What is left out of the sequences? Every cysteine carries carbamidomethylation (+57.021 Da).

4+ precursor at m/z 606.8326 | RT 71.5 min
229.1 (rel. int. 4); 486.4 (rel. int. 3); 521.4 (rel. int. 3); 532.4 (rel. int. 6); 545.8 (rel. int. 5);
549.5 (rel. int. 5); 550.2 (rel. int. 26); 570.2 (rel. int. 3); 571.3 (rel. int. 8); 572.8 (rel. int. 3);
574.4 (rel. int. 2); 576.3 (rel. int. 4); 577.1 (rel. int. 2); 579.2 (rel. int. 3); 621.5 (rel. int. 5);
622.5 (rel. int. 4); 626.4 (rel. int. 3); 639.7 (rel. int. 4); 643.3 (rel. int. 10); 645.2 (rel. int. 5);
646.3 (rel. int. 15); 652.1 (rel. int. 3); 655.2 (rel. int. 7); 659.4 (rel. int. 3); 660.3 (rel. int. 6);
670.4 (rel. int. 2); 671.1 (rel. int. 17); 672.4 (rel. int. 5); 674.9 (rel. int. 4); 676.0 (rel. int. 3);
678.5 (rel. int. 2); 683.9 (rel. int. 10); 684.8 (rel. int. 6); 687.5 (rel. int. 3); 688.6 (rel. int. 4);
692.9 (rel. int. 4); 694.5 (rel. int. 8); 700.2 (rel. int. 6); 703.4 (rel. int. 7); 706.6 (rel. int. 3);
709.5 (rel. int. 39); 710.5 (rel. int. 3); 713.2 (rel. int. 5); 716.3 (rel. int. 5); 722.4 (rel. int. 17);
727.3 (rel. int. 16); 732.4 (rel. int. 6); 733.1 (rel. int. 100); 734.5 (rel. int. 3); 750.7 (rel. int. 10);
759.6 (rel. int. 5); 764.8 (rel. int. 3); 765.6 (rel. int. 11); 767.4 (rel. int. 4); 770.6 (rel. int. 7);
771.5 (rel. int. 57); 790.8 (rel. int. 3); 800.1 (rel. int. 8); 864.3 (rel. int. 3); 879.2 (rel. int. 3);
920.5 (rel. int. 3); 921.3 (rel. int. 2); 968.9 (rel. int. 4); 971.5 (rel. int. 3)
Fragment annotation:
- b2, 229.1
- y10++, 550.2
- y20+++, 709.5
- b21+++, 722.4
- b14++, 727.3
- y21+++, 733.1
- y14++, 750.7
- y22+++, 771.5
- y15++, 800.1
- y9, 971.5
Best hit: LDAN[+0.9840]GILKVTAVEKTTGRSAHIE (prob. 85%); or none of these (prob. 15%)
Calculated monoisotopic mass: 2423.3020 Da
Error: -0.3 ppm
Source protein: Ribosome-associated molecular chaperone sks2 (sks2, Q10284)
Position in protein: 483-505
Neutral mass: 2423.301 Da

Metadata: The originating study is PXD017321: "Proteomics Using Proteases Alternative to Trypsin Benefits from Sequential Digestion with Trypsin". Organism of origin: Schizosaccharomyces pombe OY26. Experimental condition: strain: oy26; material: whole cell lysate; extract: in-gel digest with GluC. Cleavage enzyme: Glu-C. Instrument used: LTQ Orbitrap Elite. Fragmentation used: CID. Low-resolution MS/MS; allow 0.5 m/z on fragment masses.